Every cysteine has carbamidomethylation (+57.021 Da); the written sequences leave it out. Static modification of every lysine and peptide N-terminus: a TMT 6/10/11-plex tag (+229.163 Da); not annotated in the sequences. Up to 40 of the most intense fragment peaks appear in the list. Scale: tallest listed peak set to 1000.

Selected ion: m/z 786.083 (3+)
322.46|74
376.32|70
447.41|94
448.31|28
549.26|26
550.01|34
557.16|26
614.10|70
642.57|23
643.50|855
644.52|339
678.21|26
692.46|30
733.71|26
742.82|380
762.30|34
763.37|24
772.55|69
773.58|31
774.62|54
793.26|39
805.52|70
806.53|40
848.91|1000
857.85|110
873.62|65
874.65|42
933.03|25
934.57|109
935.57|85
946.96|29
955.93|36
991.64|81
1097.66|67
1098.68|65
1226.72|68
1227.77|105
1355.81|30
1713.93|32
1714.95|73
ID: AYVEIEYEQETEPVAK
Match probability: 0.99
Runners-up: nothing close
Mods: only the fixed ones
Elemental formula: C101[13C]8H168N20[15N]2O35
Calculated monoisotopic mass: 2355.2252 Da
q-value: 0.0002
Protein's organism: Homo sapiens
Measured neutral mass: 2355.227 Da
Labelled peaks: 322.46 [y4^2+] | 376.32 [y1] | 447.41 [y2] | 448.31 [y2 isotope] | 614.10 [b8^2+] | 643.50 [y4] | 644.52 [y4 isotope] | 692.46 [b4] | 742.82 [b10^2+] | 772.55 [y5] | 773.58 [y5 isotope] | 805.52 [b5] | 806.53 [b5 isotope] | 857.85 [b12^2+] | 873.62 [y6] | 874.65 [y6 isotope] | 934.57 [b6] | 1097.66 [b7] | 1226.72 [b8] | 1713.93 [b12]

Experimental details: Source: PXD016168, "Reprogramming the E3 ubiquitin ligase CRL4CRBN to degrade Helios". Material from Homo sapiens was analysed. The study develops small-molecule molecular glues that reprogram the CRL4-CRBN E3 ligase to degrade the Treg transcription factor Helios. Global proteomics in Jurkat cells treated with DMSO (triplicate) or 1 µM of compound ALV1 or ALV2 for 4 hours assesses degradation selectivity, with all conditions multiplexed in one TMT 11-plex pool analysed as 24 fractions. Conditions of this sample: run type: fraction series; strain: Jurkat; material: cells; health: T-cell acute lymphoblastic leukemia cell line; time: 4 hours; tmt channels: vehicle (DMSO) x3, ALV1 1 µM, ALV2 1 µM; fraction: 20. Digestion protease: trypsin. The mass spectrometer used was Orbitrap Fusion Lumos, with CID as the fragmentation method. MS2 resolution: low (0.5 m/z tolerance).